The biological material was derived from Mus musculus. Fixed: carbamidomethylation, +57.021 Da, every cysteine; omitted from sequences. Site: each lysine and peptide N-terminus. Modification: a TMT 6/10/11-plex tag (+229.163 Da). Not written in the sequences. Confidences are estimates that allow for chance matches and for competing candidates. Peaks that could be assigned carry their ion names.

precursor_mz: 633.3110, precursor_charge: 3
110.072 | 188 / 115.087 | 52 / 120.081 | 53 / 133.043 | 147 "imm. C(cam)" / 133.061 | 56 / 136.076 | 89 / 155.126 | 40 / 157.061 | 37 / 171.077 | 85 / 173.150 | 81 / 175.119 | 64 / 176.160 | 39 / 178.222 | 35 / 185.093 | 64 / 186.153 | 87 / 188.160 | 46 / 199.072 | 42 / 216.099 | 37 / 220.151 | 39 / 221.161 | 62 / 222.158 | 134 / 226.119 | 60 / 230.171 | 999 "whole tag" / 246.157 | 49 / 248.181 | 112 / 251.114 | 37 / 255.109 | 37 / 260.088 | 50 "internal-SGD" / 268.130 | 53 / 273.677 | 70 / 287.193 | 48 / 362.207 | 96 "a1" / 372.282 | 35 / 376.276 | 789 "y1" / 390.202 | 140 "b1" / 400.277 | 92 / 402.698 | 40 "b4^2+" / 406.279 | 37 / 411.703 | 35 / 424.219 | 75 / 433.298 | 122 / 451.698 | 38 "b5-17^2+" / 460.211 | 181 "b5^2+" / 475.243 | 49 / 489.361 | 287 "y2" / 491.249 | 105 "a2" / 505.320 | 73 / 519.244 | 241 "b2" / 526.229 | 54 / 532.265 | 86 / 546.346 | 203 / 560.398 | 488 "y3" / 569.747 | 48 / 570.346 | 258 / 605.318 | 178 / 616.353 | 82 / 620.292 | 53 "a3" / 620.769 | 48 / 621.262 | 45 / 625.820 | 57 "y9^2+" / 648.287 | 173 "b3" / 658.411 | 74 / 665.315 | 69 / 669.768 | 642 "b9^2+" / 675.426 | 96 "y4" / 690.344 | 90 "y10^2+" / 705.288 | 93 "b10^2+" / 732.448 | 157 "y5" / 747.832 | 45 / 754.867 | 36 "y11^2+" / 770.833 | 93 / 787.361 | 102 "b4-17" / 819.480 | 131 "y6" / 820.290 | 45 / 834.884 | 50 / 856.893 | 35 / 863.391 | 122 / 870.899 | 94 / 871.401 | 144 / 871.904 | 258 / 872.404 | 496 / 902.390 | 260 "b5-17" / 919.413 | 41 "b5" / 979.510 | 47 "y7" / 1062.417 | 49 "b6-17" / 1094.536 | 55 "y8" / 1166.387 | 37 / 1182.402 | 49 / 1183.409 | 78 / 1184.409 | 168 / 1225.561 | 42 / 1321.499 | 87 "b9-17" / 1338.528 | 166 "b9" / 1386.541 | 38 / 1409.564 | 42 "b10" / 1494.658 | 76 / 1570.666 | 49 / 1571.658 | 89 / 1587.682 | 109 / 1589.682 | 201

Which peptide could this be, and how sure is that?
CEERN[+0.9840]CSGDALK
Confidence: 0.99

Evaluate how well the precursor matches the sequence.
The expected m/z is 633.3098, making the error +1.9 ppm.